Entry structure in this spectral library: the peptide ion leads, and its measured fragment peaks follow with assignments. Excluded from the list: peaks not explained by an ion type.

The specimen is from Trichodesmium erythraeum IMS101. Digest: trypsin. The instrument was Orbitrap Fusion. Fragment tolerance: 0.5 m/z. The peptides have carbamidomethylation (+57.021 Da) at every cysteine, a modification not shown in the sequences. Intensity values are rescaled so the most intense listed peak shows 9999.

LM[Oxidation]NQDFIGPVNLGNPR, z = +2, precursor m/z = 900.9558
923.46; 9999 <y(9)> / 866.52; 3779 <y(8)> / 924.42; 3415 <y(9) iso1> / 1036.53; 3405 <y(10)> / 1183.59; 2152 <y(11)>
1298.64; 1965 <y(12)> / 1037.52; 1888 <y(10) iso1> / 670.38; 1753 <y(6)> / 867.45; 1501 <y(8) iso1> / 443.20; 1337 <y(4)>
272.13; 1310 <y(2)> / 358.12; 1222 <b(3)-NH3> / 261.07; 1160 <b(2)> / 1540.71; 1129 <y(14)> / 618.24; 920 <b(5)>
1184.58; 875 <y(11) iso1> / 1299.63; 871 <y(12) iso1> / 556.21; 857 <y(5)> / 375.17; 709 <b(3)> / 244.08; 592 <b(2)-NH3>
243.07; 573 <b(2)-H2O> / 601.13; 568 <b(5)-NH3> / 1426.69; 531 <y(13)> / 906.35; 473 <y(9)-NH3> / 600.25; 423 <b(5)-H2O>
503.22; 417 <b(4)> / 653.37; 417 <y(6)-NH3> / 619.26; 412 <b(5) iso1> / 1541.79; 345 <y(14) iso1> / 444.28; 323 <y(4) iso1>
748.20; 321 <b(6)-NH3> / 671.37; 321 <y(6) iso1>
Probability: 99%